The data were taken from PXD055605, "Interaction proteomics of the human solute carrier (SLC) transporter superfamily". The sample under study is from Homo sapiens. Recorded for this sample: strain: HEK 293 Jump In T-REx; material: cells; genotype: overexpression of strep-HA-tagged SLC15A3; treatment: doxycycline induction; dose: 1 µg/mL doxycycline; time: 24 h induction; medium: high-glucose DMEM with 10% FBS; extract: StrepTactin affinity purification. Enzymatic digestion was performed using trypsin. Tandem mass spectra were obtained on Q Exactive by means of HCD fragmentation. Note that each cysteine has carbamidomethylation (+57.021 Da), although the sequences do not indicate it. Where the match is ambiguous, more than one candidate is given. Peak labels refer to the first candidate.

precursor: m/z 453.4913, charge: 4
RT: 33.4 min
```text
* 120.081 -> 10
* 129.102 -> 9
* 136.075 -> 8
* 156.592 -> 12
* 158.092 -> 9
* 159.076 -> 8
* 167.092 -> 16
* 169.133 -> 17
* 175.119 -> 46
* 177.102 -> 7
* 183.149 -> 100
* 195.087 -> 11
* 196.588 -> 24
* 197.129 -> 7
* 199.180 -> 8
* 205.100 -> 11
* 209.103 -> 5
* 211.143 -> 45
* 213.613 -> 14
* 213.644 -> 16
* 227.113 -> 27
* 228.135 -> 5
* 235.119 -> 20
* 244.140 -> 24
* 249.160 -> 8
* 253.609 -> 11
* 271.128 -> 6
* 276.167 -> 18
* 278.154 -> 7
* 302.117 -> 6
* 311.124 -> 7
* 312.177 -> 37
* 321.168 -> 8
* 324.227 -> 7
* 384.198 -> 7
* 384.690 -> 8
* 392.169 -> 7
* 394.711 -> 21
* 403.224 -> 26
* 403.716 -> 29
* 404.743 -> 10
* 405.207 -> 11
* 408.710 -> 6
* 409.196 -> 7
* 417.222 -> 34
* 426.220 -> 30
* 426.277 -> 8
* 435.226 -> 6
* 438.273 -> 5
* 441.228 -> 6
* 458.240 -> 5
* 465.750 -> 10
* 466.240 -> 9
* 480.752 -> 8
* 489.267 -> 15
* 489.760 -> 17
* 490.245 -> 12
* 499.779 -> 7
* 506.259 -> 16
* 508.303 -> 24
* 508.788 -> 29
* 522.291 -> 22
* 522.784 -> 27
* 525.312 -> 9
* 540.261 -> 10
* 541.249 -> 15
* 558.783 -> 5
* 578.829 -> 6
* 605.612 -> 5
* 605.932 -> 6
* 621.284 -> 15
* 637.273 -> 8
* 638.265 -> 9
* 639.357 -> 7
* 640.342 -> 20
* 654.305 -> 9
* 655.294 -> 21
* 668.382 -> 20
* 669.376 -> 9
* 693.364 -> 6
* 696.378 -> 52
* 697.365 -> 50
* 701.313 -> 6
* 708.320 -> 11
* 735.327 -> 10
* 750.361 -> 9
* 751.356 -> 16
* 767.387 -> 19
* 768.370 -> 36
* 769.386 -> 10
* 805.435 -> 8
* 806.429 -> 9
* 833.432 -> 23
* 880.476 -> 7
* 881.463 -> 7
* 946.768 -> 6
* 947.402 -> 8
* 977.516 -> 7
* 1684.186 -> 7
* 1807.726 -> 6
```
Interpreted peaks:
y1 175.119
y2 312.177
y2++ 156.592
y3 426.220
y3++ 213.613
y4 541.249
y4++ 271.128
y5 655.294
y6 768.370
y6++ 384.690
y7 881.463
y7++ 441.228
y8++ 489.760
b2 244.140
b5 525.312
b6 639.357
b7 696.378
b8 833.432
b8++ 417.222
b9++ 465.750
b10++ 522.291
b11++ 578.829
b13++ 693.364
y1-NH3 158.092
y3-NH3 409.196
y3-NH3++ 205.100
y5-NH3 638.265
y6-NH3 751.356
b2-NH3 227.113
b8-NH3++ 408.710
a7 668.382
internal PIL 324.227
internal PILN 438.273
First choice: SRPLANGHPILNN(deam)NHR - 95%
Mods: deamidation on N13 | Calculated mass: 1809.9347 Da | Mass error: +0.8 ppm | Explained intensity: 38% | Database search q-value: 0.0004 | Protein: Ceramide synthase 2 (CERS2, Q96G23) | Species: Homo sapiens | Measured neutral mass: 1809.936 Da